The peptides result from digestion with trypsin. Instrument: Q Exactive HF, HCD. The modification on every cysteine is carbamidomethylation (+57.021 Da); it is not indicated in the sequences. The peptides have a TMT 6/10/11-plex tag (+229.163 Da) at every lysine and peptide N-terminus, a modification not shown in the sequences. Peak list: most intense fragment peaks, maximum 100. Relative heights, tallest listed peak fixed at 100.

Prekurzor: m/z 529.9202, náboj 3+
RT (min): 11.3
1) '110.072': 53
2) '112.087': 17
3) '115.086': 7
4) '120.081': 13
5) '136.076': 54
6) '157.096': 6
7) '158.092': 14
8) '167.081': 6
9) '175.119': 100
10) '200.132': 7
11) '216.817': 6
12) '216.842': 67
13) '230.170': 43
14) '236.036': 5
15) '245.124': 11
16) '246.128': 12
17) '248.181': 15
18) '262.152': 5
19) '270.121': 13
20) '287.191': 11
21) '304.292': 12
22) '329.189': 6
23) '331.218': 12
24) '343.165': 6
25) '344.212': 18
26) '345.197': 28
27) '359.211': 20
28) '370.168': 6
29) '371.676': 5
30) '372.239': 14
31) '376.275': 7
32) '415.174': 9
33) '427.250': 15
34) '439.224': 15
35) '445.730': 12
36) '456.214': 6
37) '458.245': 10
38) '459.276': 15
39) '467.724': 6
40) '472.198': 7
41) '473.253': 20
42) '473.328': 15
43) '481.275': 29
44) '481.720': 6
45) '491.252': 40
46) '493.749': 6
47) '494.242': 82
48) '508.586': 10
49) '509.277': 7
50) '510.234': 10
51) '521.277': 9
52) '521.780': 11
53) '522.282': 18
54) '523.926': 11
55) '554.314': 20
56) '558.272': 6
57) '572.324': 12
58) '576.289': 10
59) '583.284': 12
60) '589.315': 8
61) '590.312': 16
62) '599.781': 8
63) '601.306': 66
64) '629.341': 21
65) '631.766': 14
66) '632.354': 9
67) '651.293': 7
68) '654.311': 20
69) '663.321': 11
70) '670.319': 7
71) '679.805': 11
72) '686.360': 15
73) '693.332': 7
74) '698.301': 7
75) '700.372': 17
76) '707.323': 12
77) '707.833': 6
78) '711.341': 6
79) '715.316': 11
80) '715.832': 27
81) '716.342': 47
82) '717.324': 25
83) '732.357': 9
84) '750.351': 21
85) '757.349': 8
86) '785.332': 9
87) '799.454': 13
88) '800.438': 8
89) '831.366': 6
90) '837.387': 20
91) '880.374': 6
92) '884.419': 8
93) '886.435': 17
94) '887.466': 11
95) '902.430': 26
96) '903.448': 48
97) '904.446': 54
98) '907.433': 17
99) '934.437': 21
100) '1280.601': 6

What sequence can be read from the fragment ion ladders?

Precursor neutral mass is 1586.739 Da (m/z 529.9202, charge state 3+).

y series, read from the C-terminus, beginning at water plus a proton (19.018):
y1 175.119: +156.101 = R
y3 439.224: +264.105 = maybe T + Y; order not shown
y4 576.289: +137.065 = H
y5 663.321: +87.032 = S
y6 750.351: +87.030 = S
y7 837.387: +87.036 = S
y8 934.437: +97.050 = P
From the final y ion to the whole peptide (MH+): 653.31 = a gap, not read here

b series from the N-terminal end, starting value H+ (1.007):
b1 344.212: +343.205 = N with the terminal +229.16
b2 491.252: +147.040 = M(+15.99)
b3 654.311: +163.059 = Y

Result: NM(ox)YPSSSH[264.105 Da]R, incomplete where a mass is shown.

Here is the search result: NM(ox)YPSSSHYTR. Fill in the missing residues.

YT weighs 264.111, for the gap of 264.105.
Its calculated mass is 1586.735 Da, and the precursor gives 1586.739.

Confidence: secure, 99%
Peak identities: imm H at 110.07, imm R-NH3 at 112.09, imm Y at 136.08, y1-NH3+ at 158.09, y1+ at 175.12, intact tag at 230.17, b1+ at 344.21, b2-CH4SO+ at 427.25, y3+ at 439.22, y8++ at 467.72, b2+ at 491.25, parent-CH4SO+++ at 508.59, y4-H2O+ at 558.27, y4+ at 576.29, b3-CH4SO+ at 590.31, b3+ at 654.31, y5+ at 663.32, b10++ at 707.32, y6+ at 750.35, y7+ at 837.39, y8+ at 934.44